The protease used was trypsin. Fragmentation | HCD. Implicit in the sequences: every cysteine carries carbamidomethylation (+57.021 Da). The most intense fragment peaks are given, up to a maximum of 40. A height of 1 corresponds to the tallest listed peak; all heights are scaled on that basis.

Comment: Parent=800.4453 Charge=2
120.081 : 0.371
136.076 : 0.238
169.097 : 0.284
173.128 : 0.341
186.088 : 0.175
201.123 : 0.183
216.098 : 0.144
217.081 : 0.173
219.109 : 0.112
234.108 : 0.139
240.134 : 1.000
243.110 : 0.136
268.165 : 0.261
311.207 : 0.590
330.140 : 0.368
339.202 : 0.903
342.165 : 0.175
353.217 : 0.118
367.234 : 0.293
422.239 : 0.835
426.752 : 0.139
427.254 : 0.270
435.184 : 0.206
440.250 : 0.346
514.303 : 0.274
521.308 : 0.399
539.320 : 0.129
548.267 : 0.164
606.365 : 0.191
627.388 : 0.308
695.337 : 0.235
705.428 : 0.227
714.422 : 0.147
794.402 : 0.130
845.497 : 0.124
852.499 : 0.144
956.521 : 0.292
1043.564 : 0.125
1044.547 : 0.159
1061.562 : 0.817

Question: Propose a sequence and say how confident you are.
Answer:
1. TVPAAVPGIVFLSGGQS 99%

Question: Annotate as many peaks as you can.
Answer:
mz,ion
234.108,y2
435.184,y5
548.267,y6
695.337,y7
794.402,y8
1061.562,y11
201.123,b2
440.250,b5
539.320,b6
216.098,y2-H2O
217.081,y2-NH3
330.140,y4-H2O
422.239,b5-H2O
521.308,b6-H2O
173.128,a2
169.097,internal-PA
186.088,internal-GQ
240.134,internal-PAA
243.110,internal-GGQ
268.165,internal-VPA
339.202,internal-VPAA
367.234,internal-VPGI
514.303,internal-PGIVF
627.388,internal-PGIVFL
120.081,Imm-F

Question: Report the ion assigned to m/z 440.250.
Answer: The annotation at m/z 440.250 is b5, which stands for the first 5 residues (TVPAA), charge 1+.

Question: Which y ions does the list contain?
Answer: y2, y5, y6, y7, y8 and y11.

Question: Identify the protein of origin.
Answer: Fructose-bisphosphate aldolase (AWC38_SpisGene17510, A0A2B4RNP2), residues 266 to 282.